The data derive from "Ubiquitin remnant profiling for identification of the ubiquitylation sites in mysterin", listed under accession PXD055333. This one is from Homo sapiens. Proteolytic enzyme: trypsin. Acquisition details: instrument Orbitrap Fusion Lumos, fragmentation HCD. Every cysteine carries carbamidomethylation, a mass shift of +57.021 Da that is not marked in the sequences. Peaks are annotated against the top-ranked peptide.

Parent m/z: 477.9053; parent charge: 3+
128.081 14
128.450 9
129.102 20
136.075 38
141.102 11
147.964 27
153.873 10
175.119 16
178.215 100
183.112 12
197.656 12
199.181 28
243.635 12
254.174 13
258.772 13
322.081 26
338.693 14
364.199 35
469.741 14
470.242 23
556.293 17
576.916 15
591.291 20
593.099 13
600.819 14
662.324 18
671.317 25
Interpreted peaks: y1 +R = 175.119 | y4 +AYF = 556.293 | y5 +D = 671.317 | b4 = 591.291 | b5 +A = 662.324 | Imm-Y = 136.075
Match: K(+114.04)ANYAVDAYFR
Probability: 99%
Alternative assignments: n/a
PTMs: a diglycine remnant of ubiquitin on K1
Mass error: -0.1 ppm
Backbone bonds with an ion: 5 of 10
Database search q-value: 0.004
Order not fixed by the main ion series: K1-Y4, A8-F10